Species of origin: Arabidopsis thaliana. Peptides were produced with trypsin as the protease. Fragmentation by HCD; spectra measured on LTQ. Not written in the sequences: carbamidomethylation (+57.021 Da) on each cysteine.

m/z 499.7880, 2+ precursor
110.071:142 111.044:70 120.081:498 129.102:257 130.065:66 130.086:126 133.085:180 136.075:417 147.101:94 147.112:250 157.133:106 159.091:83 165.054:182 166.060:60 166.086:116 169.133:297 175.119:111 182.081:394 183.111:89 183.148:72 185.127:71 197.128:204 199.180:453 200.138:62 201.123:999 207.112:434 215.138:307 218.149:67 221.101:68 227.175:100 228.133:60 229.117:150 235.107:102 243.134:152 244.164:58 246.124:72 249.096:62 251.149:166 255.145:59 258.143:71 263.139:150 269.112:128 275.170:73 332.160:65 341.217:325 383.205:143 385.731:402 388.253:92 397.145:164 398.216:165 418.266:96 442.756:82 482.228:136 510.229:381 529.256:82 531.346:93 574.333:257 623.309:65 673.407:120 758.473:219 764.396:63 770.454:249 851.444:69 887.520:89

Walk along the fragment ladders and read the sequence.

A precursor at m/z 499.7880 with charge 2+ means a neutral mass of 997.561 Da.

y series, C-terminal residue first, counted from water plus a proton (19.018):
y1 147.112: +128.094 = K
y2 275.170: +128.058 = Q
y3 388.253: +113.083 = L/I
y4 574.333: +186.080 = W
y5 673.407: +99.074 = V
y6 770.454: +97.047 = P
Gap from the last y ion to MH+: 228.11 = possibly D + L/I, or E + V

Combined: {228.11}PVWLQK. These steps give only the mass of each gap. Leu and Ile weigh the same, so both are written L.

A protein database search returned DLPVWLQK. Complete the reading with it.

228.11 = DL (calculated 228.111)
Total: 997.560 Da calculated, 997.561 Da from the precursor.

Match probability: 99%
Fragment matches: y1-H2O at 129.102, y1-NH3 at 130.086, y1 at 147.112, immonium W at 159.091, a2 at 201.123, b2 at 229.117, y2-NH3 at 258.143, y2 at 275.170, internal PVW at 383.205, y6^2 at 385.731, y3 at 388.253, y4 at 574.333, y5 at 673.407, y6 at 770.454